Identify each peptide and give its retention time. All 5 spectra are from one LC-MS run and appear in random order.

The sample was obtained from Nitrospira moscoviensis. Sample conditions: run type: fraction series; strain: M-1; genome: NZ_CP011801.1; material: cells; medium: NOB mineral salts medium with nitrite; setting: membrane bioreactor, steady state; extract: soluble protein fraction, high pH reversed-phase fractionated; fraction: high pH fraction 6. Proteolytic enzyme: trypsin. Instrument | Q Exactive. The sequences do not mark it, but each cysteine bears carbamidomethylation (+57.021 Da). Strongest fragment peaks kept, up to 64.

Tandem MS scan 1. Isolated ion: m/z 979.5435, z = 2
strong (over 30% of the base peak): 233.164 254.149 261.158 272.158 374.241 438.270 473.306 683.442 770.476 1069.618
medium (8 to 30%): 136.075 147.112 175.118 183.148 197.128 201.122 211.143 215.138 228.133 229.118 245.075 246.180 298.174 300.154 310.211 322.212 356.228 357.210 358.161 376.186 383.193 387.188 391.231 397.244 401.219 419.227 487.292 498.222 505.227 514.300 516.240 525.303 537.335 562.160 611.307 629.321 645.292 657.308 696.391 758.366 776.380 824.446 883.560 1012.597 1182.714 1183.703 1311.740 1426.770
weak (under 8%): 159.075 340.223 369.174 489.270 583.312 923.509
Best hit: GTLFLDEIGEISPIVQVK (very strong)
Assigned peaks: 147.11 y_1, 159.08 b_2, 183.15 int. PI-CO, 197.13 int. TL-H2O, 201.12 int. IS, 211.14 int. PI, 215.14 int. TL, 228.13 int. VQ, 229.12 int. LD, 233.16 int. LF-CO, 245.08 int. DE, 246.18 y_2, 254.15 b_3-H2O, 261.16 int. LF, 272.16 b_3, 298.17 int. ISP, 300.15 int. EIG, 310.21 int. PIV, 356.23 y_3-H2O, 357.21 y_3-NH3, 358.16 int. LDE, 374.24 y_3, 376.19 int. FLD, 387.19 int. GEIS, 391.23 a_4, 397.24 int. SPIV, 401.22 b_4-H2O, 419.23 b_4, 438.27 int. PIVQ, 473.31 y_4, 489.27 int. LFLD, 505.23 int. FLDE, 514.30 b_5-H2O, 537.34 int. PIVQV, 629.32 b_6-H2O, 683.44 y_6, 758.37 b_7-H2O, 770.48 y_7, 776.38 b_7, 883.56 y_8, 1012.60 y_9, 1069.62 y_10, 1182.71 y_11, 1311.74 y_12, 1426.77 y_13
Retention time: 101.7 min

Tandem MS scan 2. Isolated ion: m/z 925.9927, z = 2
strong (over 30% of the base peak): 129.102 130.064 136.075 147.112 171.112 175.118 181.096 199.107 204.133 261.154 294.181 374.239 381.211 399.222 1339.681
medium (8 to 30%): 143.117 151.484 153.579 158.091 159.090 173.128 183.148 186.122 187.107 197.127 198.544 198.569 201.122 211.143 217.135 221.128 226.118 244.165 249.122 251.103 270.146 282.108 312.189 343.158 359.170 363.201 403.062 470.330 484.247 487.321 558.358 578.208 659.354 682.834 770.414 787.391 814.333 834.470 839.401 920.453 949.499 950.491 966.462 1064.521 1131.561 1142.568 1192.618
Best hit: PTISIFKDDFEALLGGK (very strong)
Assigned peaks: 129.10 y_1-H2O, 147.11 y_1, 171.11 a_2, 173.13 int. IS-CO, 181.10 b_2-H2O, 186.12 y_2-H2O, 187.11 y_2-NH3, 199.11 b_2, 201.12 int. IS, 204.13 y_2, 261.15 y_3, 294.18 b_3-H2O, 312.19 b_3, 374.24 y_4, 381.21 b_4-H2O, 399.22 b_4, 487.32 y_5, 558.36 y_6, 682.83 b_12++, 834.47 y_8, 949.50 y_9, 1064.52 y_10, 1192.62 y_11, 1339.68 y_12
Retention time: 100.2 min

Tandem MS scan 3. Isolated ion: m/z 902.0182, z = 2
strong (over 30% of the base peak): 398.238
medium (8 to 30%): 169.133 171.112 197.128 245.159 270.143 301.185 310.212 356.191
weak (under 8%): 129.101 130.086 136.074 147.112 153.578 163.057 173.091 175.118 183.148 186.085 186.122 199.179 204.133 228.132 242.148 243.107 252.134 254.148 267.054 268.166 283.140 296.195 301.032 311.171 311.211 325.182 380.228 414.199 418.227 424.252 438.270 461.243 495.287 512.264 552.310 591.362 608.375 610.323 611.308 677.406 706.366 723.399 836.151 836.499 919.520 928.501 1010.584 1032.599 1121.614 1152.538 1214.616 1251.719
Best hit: LGGQPVLQGIDLTIPPGK (very strong)
Assigned peaks: 129.10 y_1-H2O, 130.09 y_1-NH3, 147.11 y_1, 169.13 int. PV-CO, 171.11 b_2, 186.09 int. GQ, 186.12 y_2-H2O, 197.13 int. PV, 204.13 y_2, 228.13 b_3, 242.15 int. LQ, 243.11 int. GGQ, 252.13 int. PPG, 283.14 int. GQP, 301.19 y_3, 310.21 int. PVL, 325.18 int. QPV, 356.19 b_4, 380.23 y_4-H2O, 398.24 y_4, 414.20 int. QGID, 438.27 int. QPVL, 495.29 int. PVLQG, 552.31 b_6, 608.38 int. PVLQGI, 1010.58 y_10, 1121.61 y_11-NH3, 1251.72 y_12
Retention time: 79.9 min

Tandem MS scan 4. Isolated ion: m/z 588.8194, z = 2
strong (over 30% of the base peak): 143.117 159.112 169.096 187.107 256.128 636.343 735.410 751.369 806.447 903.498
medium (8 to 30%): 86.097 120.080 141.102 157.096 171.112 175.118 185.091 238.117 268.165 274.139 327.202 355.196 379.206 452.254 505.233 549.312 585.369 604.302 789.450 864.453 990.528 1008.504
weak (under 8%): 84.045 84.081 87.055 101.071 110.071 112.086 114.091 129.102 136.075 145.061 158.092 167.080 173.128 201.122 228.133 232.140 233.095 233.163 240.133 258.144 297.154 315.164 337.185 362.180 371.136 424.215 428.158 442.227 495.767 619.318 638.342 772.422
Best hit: SVSPAVSGLFGR (very strong)
Assigned peaks: 86.10 Imm-L/I, 112.09 Imm-R-NH3, 120.08 Imm-F, 145.06 int. SG, 157.10 int. SP-CO, 158.09 y_1-NH3, 159.11 a_2, 167.08 int. SP-H2O, 169.10 b_2-H2O, 175.12 y_1, 185.09 int. SP, 187.11 b_2, 232.14 y_2, 240.13 int. AVS-H2O, 256.13 b_3-H2O, 258.14 int. AVS, 268.17 int. PAV, 274.14 b_3, 355.20 int. VSPA, 362.18 y_3-NH3, 379.21 y_3, 424.22 b_5-H2O, 442.23 b_5, 452.25 y_9++, 495.77 y_10++, 549.31 y_5, 619.32 y_6-NH3, 636.34 y_6, 735.41 y_7, 806.45 y_8, 903.50 y_9, 990.53 y_10
Looks chimeric with: GIGSLFVTNDR (2+, m/z 589.81): 171.11 b_2, 228.13 b_3, 315.16 b_4, 505.23 y_4, 604.30 y_5, 751.37 y_6, 864.45 y_7, 1008.50 y_9
Retention time: 57.8 min

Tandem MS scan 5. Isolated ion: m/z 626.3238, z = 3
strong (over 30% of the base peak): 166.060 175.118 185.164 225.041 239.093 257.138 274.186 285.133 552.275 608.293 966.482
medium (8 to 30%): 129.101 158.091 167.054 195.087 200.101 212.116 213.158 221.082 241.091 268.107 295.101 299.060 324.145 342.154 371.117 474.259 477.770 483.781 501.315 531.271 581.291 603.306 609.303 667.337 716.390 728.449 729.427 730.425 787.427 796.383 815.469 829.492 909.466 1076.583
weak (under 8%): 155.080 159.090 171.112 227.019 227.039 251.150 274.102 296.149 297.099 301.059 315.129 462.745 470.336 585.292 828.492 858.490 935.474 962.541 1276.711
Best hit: ATIHWVSASHAIEAEVR (very strong)
Assigned peaks: 155.08 b_2-H2O, 158.09 y_1-NH3, 159.09 Imm-W, 175.12 y_1, 274.19 y_2, 462.75 y_8++, 474.26 y_4, 531.27 y_14+++, 581.29 b_11++, 585.29 y_11++, 603.31 y_5, 716.39 y_6, 787.43 y_7, 935.47 b_9-H2O
Looks chimeric with: IVAQDASLGGFSGGLPTKR (3+, m/z 625.34): 213.16 b_2, 501.32 y_4, 815.47 y_8, 962.54 y_9, 1076.58 y_11
Retention time: 55.7 min